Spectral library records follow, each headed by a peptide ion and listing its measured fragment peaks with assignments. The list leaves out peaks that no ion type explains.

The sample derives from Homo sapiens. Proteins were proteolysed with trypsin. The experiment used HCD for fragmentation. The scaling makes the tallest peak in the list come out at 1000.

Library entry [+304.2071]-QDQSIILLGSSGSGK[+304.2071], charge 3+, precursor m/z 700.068
145.061 [43] internal GS
171.113 [30] internal LG
199.180 [106] internal II-CO
201.123 [25] internal SI
227.175 [100] internal II
284.197 [29] internal LLG
305.215 [78] tag ion
361.212 [33] y5-H2O++
433.273 [86] b1
451.321 [199] y1
508.342 [303] y2
548.300 [130] b2
595.374 [196] y3
634.386 [33] y4-H2O
652.395 [388] y4
676.358 [141] b3
721.418 [37] y5-H2O
739.427 [173] y5
745.380 [556] b4-H2O
763.390 [621] b4
808.448 [34] y6-H2O
826.464 [124] y6
848.476 [108] a5
858.463 [118] b5-H2O
865.468 [73] y7-H2O
876.474 [1000] b5
883.480 [361] y7
989.558 [541] b6
996.563 [80] y8
1102.642 [185] b7
1109.647 [29] y9
Reliability: 90%

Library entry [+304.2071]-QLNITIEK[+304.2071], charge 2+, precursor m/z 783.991
228.134 [59] internal LN
305.215 [418] tag ion
405.280 [213] a1
433.274 [990] b1
451.320 [729] y1
518.364 [116] a2
546.357 [408] b2
562.355 [61] y2-H2O
580.362 [540] y2
632.406 [114] a3
660.400 [1000] b3
693.446 [400] y3
745.490 [225] a4
773.484 [602] b4
775.481 [144] precursor-NH3++
794.494 [644] y4
856.521 [149] b5-H2O
874.532 [515] b5
907.579 [230] y5
959.621 [61] a6
969.606 [150] b6-H2O
987.617 [254] b6
1021.621 [248] y6
1116.657 [237] b7
1134.705 [218] y7
Reliability: 99%

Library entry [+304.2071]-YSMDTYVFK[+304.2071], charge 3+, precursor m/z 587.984
120.081 [404] imm. F
136.075 [1000] imm. Y
305.215 [297] tag ion
451.321 [821] y1
468.278 [105] b1
537.299 [50] b2-H2O
555.310 [181] b2
598.389 [478] y2
686.350 [128] b3
697.457 [97] y3
801.376 [373] b4
884.414 [193] b5-H2O
902.423 [251] b5
1065.482 [61] b6
Reliability: 99%

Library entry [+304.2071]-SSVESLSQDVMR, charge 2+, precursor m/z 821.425
158.092 [75] y1-NH3
175.119 [588] y1
289.133 [138] y2-NH3
305.215 [146] tag ion
306.159 [108] y2
331.125 [122] internal SQD
392.248 [184] b1
405.227 [1000] y3
479.280 [128] b2
503.226 [66] y4-NH3
520.253 [93] y4
550.353 [65] a3
578.347 [162] b3
648.313 [50] y5
707.389 [291] b4
735.343 [105] y6
776.409 [102] b5-H2O
794.421 [282] b5
812.419 [104] precursor-H2O++
848.427 [86] y7
879.512 [49] a6
889.497 [65] b6-H2O
907.505 [161] b6
935.459 [387] y8
994.537 [104] b7
1064.500 [145] y9
1163.567 [95] y10
1237.622 [240] b9
1250.603 [192] y11
1336.692 [50] b10
1450.693 [50] b11-NH3
Reliability: 99%

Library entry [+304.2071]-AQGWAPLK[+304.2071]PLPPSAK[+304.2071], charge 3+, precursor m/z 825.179
305.214 [181] tag ion
348.258 [37] a1
376.252 [135] b1
402.252 [113] y5++
451.320 [251] y1
504.311 [81] b2
522.356 [94] y2
561.332 [93] b3
609.388 [97] y3
643.446 [166] internal PLK[+304.2071]
706.442 [199] y4
714.485 [53] internal APLK[+304.2071]
719.416 [121] a4
730.947 [388] b8++
747.409 [188] b4
779.478 [36] b9++
790.451 [35] a5
803.493 [1000] y5
818.447 [392] b5
828.541 [44] y10++
836.014 [108] b10++
853.582 [89] internal PLK[+304.2071]PL
916.578 [34] y6
1000.587 [42] a7
1013.631 [155] y7
1028.582 [79] b7
Reliability: 99%